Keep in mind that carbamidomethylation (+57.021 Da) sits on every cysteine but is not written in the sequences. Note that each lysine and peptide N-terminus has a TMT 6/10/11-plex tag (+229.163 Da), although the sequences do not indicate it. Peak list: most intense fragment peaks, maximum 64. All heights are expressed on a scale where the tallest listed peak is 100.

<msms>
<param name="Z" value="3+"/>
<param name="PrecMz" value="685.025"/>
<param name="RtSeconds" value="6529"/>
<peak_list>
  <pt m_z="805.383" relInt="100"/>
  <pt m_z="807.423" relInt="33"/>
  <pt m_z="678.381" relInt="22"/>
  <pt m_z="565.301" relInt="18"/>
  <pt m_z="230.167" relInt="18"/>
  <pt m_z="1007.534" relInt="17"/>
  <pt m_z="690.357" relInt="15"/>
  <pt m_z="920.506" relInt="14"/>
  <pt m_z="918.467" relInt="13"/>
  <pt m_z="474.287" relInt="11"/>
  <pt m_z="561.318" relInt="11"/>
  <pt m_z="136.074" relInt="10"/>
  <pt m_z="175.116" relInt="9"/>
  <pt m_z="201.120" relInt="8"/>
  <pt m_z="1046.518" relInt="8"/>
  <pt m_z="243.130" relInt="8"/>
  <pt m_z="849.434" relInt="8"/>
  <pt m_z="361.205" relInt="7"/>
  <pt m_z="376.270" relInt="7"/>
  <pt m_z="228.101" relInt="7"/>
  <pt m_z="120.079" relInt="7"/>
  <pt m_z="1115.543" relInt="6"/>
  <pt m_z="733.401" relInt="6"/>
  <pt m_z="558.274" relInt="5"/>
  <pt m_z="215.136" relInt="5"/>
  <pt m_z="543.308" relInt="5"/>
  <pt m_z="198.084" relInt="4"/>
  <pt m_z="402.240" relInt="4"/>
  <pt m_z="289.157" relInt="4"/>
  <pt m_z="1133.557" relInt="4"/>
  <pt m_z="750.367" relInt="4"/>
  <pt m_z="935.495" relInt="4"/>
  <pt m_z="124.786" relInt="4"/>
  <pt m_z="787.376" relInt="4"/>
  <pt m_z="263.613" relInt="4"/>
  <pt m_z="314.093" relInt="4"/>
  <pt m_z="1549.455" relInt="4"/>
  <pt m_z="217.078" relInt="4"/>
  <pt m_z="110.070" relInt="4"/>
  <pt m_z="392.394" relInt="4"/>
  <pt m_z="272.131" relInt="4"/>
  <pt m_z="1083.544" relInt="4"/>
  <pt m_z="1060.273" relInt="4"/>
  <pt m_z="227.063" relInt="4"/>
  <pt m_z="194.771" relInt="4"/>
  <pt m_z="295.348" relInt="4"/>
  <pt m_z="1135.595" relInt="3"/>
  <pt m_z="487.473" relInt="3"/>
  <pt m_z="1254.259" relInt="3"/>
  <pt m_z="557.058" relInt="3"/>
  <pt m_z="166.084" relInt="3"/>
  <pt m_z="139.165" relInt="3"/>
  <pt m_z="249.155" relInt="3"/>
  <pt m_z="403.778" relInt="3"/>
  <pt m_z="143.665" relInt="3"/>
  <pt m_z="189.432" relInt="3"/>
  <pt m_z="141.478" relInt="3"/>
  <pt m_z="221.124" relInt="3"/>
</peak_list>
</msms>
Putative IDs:
* MLSEDLQSLELYINR (prob. 99%)
PTMs: only the fixed ones
Elemental formula: C87[13C]4H150N21[15N]O29S
Share of listed intensity explained: 74%
Bond coverage: 14 of 14
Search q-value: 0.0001
Observed mass: 2052.053 Da
Stretches of unproven order: none
Matched peaks:
175.116,y1
289.157,y2
402.240,y3
565.301,y4
678.381,y5
807.423,y6
920.506,y7
1007.534,y8
1135.595,y9
361.205,b1
474.287,b2
561.318,b3
690.357,b4
805.383,b5
918.467,b6
1046.518,b7
1133.557,b8
272.131,y2-NH3
543.308,b3-H2O
787.376,b5-H2O
1115.543,b8-H2O
201.120,int(LS)
215.136,int(LE-CO)
217.078,int(SE)
243.130,int(LE)
136.074,imm Y
230.167,whole tag

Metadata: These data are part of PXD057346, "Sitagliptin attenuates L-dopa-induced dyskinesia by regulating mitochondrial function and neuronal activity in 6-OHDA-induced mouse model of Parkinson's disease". The sample was obtained from Mus musculus. Experimental condition: run type: fraction series; material: striatum; mixed conditions: vehicle + L-dopa and sitagliptin + L-dopa; fraction: fraction 01. Enzyme: trypsin. Fragmentation was carried out by HCD, with Orbitrap Exploris 240 as the instrument.